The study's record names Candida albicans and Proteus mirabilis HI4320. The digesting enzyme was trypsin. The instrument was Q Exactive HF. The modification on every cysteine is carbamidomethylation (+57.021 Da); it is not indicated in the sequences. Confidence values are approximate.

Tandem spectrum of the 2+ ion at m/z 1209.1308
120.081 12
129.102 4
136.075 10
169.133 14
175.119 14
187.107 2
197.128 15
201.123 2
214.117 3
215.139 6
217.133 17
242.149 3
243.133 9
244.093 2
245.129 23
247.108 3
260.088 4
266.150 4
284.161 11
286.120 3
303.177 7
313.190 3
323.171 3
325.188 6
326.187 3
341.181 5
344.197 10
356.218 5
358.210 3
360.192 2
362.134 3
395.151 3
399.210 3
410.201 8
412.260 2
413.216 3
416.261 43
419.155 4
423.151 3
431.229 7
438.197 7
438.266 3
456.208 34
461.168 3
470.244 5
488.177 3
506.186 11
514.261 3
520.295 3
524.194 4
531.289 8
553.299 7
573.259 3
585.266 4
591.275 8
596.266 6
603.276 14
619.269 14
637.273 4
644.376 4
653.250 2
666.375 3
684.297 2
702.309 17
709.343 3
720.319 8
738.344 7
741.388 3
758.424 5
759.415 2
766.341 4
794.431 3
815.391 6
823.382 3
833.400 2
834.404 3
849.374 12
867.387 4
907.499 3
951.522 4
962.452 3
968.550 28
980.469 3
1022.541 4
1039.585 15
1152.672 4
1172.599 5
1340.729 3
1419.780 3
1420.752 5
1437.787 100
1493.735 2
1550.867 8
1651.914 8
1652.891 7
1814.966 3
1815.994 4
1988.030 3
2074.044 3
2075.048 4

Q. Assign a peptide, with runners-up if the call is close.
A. FPVSGDYTIPMGLAPLNIDIQR (confidence 99%)

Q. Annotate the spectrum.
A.
120.081 → imm(F)
136.075 → imm(Y)
169.133 → int. PV-CO
175.119 → y1
187.107 → int. VS
197.128 → int. PV
215.139 → int. TI
217.133 → a2
242.149 → int. IQ
245.129 → b2
260.088 → int. SGD
266.150 → int. PVS-H2O
284.161 → int. PVS
286.120 → int. PMG
303.177 → y2
325.188 → int. PLN
326.187 → b3-H2O
341.181 → int. PVSG
344.197 → b3
413.216 → b4-H2O
416.261 → y3
423.151 → int. SGDY
431.229 → b4
456.208 → int. PVSGD
470.244 → b5-H2O
514.261 → y4-NH3
531.289 → y4
553.299 → int. PLNID
585.266 → b6-H2O
603.276 → b6
619.269 → int. PVSGDY
644.376 → y5
738.344 → a7
741.388 → y6-NH3
766.341 → b7
849.374 → b8-H2O
867.387 → b8
951.522 → y8-NH3
962.452 → b9-H2O
968.550 → y8
980.469 → b9
1039.585 → y9
1152.672 → y10
1340.729 → y12
1419.780 → y13-H2O
1420.752 → y13-NH3
1437.787 → y13
1550.867 → y14
1651.914 → y15
1814.966 → y16
2074.044 → y19
2075.048 → y19 isotope

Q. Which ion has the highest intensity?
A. The signal at m/z 1437.787 is annotated y13: the last 13 residues (PMGLAPLNIDIQR), charge 1+.

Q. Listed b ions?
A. b2, b3, b4, b6, b7, b8 and b9.

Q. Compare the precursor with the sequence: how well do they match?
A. From the calculated m/z, 1209.1303, an error of +0.4 ppm follows.

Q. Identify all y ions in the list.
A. y1, y2, y3, y4, y5, y8, y9, y10, y12, y13, y14, y15, y16 and y19.